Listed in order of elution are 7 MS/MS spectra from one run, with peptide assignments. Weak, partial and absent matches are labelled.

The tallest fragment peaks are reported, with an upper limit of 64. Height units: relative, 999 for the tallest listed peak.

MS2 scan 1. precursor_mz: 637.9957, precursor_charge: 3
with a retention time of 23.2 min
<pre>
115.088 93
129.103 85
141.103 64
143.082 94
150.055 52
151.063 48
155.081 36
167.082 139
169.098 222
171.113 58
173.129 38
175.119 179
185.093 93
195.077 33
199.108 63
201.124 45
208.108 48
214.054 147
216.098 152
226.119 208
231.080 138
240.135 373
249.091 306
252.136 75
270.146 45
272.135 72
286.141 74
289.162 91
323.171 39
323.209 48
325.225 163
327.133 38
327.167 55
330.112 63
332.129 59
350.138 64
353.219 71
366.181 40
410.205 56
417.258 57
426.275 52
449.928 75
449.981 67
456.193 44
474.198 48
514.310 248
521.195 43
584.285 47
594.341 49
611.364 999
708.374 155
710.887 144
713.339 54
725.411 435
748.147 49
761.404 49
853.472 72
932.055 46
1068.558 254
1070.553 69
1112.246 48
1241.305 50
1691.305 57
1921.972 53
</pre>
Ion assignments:
175.119 → y1 +R
289.162 → y2 +N
417.258 → y3 +K
514.310 → y4 +P
611.364 → y5 +P
725.411 → y6 +N
853.472 → y7 +Q
1068.558 → y9 +SQ
710.887 → y13 2+
143.082 → b2 +AA
272.135 → y2-NH3
594.341 → y5-NH3
708.374 → y6-NH3
226.119 → b3-H2O
327.167 → b4-CH4SO
474.198 → b5-H2O
115.088 → a2
141.103 → int PA-CO
169.098 → int PA
171.113 → int TP-CO
173.129 → int IS-CO
199.108 → int TP
201.124 → int IS
216.098 → int SQ
231.080 → int TM[+15.9949]-H2O
240.135 → int PAA
249.091 → int TM[+15.9949]
252.136 → int TPA-H2O
270.146 → int TPA
323.209 → int PPK
332.129 → int TM[+15.9949]T-H2O
350.138 → int TM[+15.9949]T
353.219 → int PAAI
Rank 1: AATM[+15.9949]TPAAISQQNPPKNR (almost certain, 99%)

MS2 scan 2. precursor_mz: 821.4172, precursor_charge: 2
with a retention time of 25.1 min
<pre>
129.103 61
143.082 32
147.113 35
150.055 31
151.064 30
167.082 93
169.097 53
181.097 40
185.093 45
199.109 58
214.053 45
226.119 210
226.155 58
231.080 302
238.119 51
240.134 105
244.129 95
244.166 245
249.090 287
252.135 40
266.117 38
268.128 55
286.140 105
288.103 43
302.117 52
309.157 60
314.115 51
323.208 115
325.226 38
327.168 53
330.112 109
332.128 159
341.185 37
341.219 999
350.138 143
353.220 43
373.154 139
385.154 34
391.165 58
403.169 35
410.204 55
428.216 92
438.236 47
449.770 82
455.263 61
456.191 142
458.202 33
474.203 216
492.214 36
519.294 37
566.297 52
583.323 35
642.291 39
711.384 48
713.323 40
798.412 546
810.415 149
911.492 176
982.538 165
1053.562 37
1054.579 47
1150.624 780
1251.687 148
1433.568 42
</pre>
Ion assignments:
147.113 → y1 +K
244.166 → y2 +P
341.219 → y3 +P
455.263 → y4 +N
583.323 → y5 +Q
711.384 → y6 +Q
798.412 → y7 +S
911.492 → y8 +I
982.538 → y9 +A
1053.562 → y10 +A
1150.624 → y11 +P
143.082 → b2 +AA
244.129 → b3 +T
391.165 → b4 +M[+15.9949]
492.214 → b5 +T
129.103 → y1-H2O
226.155 → y2-H2O
323.208 → y3-H2O
438.236 → y4-NH3
566.297 → y5-NH3
226.119 → b3-H2O
327.168 → b4-CH4SO
373.154 → b4-H2O
428.216 → b5-CH4SO
474.203 → b5-H2O
642.291 → b7-H2O
713.323 → b8-H2O
169.097 → int PA
181.097 → int TP-H2O
199.109 → int TP
231.080 → int TM[+15.9949]-H2O
240.134 → int PAA
249.090 → int TM[+15.9949]
309.157 → int NPP
332.128 → int TM[+15.9949]T-H2O
341.185 → int TPAA
350.138 → int TM[+15.9949]T
353.220 → int PAAI
458.202 → int SQQN
Rank 1: AATM[+15.9949]TPAAISQQNPPK (almost certain, 99%)

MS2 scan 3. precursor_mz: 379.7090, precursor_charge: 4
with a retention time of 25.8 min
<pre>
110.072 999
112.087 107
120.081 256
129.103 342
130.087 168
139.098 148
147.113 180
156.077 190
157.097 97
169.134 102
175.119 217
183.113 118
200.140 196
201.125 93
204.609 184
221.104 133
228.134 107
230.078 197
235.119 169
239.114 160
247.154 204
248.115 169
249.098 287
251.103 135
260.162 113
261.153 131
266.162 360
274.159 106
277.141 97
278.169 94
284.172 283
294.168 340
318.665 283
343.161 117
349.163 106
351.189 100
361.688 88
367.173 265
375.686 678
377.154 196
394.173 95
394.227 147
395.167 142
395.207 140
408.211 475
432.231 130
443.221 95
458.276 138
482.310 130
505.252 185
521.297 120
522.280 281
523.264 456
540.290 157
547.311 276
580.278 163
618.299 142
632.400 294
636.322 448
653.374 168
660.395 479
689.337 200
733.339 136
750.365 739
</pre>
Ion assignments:
147.113 → y1 +K
284.172 → y2 +H
540.290 → y4 +QQ
653.374 → y5 +L
294.168 → b2 +RH
408.211 → b3 +N
204.609 → b3 2+
521.297 → b4 +L
261.153 → b4 2+
636.322 → b5 +D
318.665 → b5 2+
750.365 → b6 +N
375.686 → b6 2+
432.231 → b7 2+ +L
129.103 → y1-H2O
130.087 → y1-NH3
266.162 → y2-H2O
395.207 → y3-NH3
522.280 → y4-H2O
523.264 → y4-NH3
277.141 → b2-NH3
733.339 → b6-NH3
367.173 → b6-NH3 2+
200.140 → int NL-CO
228.134 → int NL
230.078 → int DN
343.161 → int NLD
110.072 → imm. H
112.087 → imm. R-NH3
Rank 1: RHNLDNLLQQHK (almost certain, 99%)

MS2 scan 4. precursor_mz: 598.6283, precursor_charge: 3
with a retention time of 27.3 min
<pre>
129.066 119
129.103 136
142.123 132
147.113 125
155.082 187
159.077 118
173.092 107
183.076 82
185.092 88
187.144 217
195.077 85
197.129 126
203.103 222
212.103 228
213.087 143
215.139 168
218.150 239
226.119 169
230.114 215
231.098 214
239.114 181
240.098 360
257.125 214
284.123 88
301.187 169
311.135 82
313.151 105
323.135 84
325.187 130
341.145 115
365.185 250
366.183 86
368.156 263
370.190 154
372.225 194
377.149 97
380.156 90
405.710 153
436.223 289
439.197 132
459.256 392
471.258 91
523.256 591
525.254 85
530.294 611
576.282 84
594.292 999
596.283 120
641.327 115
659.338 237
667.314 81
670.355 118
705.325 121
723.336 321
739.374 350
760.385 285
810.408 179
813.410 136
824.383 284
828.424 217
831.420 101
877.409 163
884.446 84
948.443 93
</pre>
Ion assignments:
147.113 → y1 +K
218.150 → y2 +A
365.185 → y3 +M[+15.9949]
436.223 → y4 +A
523.256 → y5 +S
594.292 → y6 +A
723.336 → y7 +E
824.383 → y8 +T
215.139 → b2 +LT
471.258 → b4 +QQ
670.355 → b6 +QA
828.424 → b8 +SA
129.103 → y1-H2O
301.187 → y3-CH4SO
372.225 → y4-CH4SO
459.256 → y5-CH4SO
530.294 → y6-CH4SO
576.282 → y6-H2O
659.338 → y7-CH4SO
705.325 → y7-H2O
760.385 → y8-CH4SO
831.420 → y9-CH4SO
877.409 → y9-H2O
948.443 → y10-H2O
197.129 → b2-H2O
325.187 → b3-H2O
739.374 → b7-H2O
810.408 → b8-H2O
187.144 → a2
155.082 → int AT-H2O
159.077 → int AS
173.092 → int AT
203.103 → int TE-CO
212.103 → int TQ-H2O
213.087 → int TE-H2O
230.114 → int TQ
231.098 → int TE
257.125 → int QQ
377.149 → int ASAM[+15.9949]
Rank 1: LTQQQASAAATEASAM[+15.9949]AK (almost certain, 99%)

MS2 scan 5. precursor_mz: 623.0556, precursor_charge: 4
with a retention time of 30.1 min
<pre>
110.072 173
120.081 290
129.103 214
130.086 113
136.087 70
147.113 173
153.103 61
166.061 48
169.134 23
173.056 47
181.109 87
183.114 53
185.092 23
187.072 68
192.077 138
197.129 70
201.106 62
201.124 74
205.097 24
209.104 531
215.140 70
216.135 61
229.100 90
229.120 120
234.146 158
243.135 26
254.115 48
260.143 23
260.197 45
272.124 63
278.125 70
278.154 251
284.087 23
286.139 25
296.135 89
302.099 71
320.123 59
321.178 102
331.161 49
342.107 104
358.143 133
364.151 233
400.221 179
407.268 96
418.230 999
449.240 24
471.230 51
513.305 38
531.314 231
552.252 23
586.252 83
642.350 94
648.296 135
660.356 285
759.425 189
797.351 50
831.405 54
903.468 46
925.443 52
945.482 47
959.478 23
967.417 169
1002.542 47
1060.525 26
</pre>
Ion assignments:
147.113 → y1 +K
234.146 → y2 +S
321.178 → y3 +S
418.230 → y4 +P
531.314 → y5 +I
660.356 → y6 +E
759.425 → y7 +V
945.482 → y9 +GE
1060.525 → y10 +D
209.104 → b2 +AH
296.135 → b3 +S
959.478 → b9
129.103 → y1-H2O
130.086 → y1-NH3
216.135 → y2-H2O
400.221 → y4-H2O
201.106 → y4-NH3 2+
513.305 → y5-H2O
642.350 → y6-H2O
278.125 → b3-H2O
181.109 → a2
173.056 → int DG
185.092 → int PS
187.072 → int GE
201.124 → int ID-CO
215.140 → int EI-CO
229.100 → int PM
229.120 → int ID
243.135 → int EI
254.115 → int PSS-H2O
272.124 → int PSS
284.087 → int DGE-H2O
286.139 → int IDG
302.099 → int DGE
358.143 → int PME
471.230 → int PMEI
586.252 → int PMEID
110.072 → imm. H
Rank 1: AHSVNNHAKPMEIDGEVEIPSSK (almost certain, 99%)

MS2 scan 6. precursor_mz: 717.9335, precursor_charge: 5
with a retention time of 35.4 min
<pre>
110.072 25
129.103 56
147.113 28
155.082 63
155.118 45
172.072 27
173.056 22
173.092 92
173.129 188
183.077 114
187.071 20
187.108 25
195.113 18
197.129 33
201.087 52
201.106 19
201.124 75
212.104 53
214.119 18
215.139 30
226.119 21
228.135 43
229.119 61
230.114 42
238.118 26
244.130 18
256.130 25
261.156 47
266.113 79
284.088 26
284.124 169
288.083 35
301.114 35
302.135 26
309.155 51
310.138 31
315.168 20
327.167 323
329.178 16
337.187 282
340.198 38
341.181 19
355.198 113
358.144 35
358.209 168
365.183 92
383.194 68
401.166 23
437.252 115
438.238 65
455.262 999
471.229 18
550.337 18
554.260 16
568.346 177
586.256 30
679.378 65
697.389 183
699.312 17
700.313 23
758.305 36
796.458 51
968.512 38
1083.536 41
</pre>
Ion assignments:
147.113 → y1 +K
261.156 → y2 +N
358.209 → y3 +P
455.262 → y4 +P
228.135 → y4 2+
568.346 → y5 +I
697.389 → y6 +E
796.458 → y7 +V
968.512 → y9 +GD
1083.536 → y10 +D
201.087 → b2 +EA
302.135 → b3 +T
129.103 → y1-H2O
244.130 → y2-NH3
340.198 → y3-H2O
341.181 → y3-NH3
437.252 → y4-H2O
438.238 → y4-NH3
679.378 → y6-H2O
183.077 → b2-H2O
284.124 → b3-H2O
383.194 → b4-H2O
554.260 → b6-H2O
173.092 → a2
172.072 → int NG
173.056 → int N[+0.9840]G
173.129 → int TV-CO
187.071 → int GE
195.113 → int PP
201.124 → int TV
212.104 → int PN
214.119 → int VN
229.119 → int ID
288.083 → int DGD
301.114 → int NGE
309.155 → int PPN
315.168 → int TVN
358.144 → int PME
401.166 → int IDGD
471.229 → int PMEI
586.256 → int PMEID
110.072 → imm. H
Rank 1: EATVNGEEN[+0.9840]GAHEINNHSKPMEIDGDVEIPPNK (about even, 55%); or EATVN[+0.9840]GEENGAHEINNHSKPMEIDGDVEIPPNK (less likely, 10%); or EATVNGEENGAHEIN[+0.9840]NHSKPMEIDGDVEIPPNK (less likely, 10%); or EATVNGEENGAHEINN[+0.9840]HSKPMEIDGDVEIPPNK (less likely, 10%)
Same sequence; the site is what is uncertain.

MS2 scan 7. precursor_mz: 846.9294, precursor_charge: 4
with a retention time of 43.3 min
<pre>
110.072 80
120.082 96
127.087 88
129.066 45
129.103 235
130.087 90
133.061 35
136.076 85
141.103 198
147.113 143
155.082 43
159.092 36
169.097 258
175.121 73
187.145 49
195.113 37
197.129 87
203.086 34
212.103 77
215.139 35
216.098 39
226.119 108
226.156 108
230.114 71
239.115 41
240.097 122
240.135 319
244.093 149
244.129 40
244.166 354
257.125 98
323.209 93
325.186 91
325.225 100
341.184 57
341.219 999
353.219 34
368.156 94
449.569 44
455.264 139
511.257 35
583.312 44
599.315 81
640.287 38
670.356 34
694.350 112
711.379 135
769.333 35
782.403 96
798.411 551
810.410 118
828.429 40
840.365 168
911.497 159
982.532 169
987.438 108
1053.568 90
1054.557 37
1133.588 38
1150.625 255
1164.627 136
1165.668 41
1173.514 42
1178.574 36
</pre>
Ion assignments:
147.113 → y1 +K
244.166 → y2 +P
341.219 → y3 +P
455.264 → y4 +N
711.379 → y6 +QQ
798.411 → y7 +S
911.497 → y8 +I
982.532 → y9 +A
1053.568 → y10 +A
1150.625 → y11 +P
215.139 → b2 +LT
599.315 → b5 +QQQ
670.356 → b6 +A
828.429 → b8 +SA
129.103 → y1-H2O
130.087 → y1-NH3
226.156 → y2-H2O
323.209 → y3-H2O
694.350 → y6-NH3
1133.588 → y11-NH3
197.129 → b2-H2O
325.186 → b3-H2O
810.410 → b8-H2O
187.145 → a2
141.103 → int PA-CO
169.097 → int PA
195.113 → int PP
203.086 → int AM
212.103 → int NP
216.098 → int SQ
226.119 → int AAT-H2O
230.114 → int TQ
240.135 → int PAA
244.129 → int AAT
257.125 → int QQ
341.184 → int TPAA
353.219 → int PAAI
Rank 1: LTQQQASAAATEASAMAKAATMTPAAISQQNPPK (highly likely, 90%)

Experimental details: Species: Homo sapiens. The protease here was trypsin. Ions fragmented via HCD.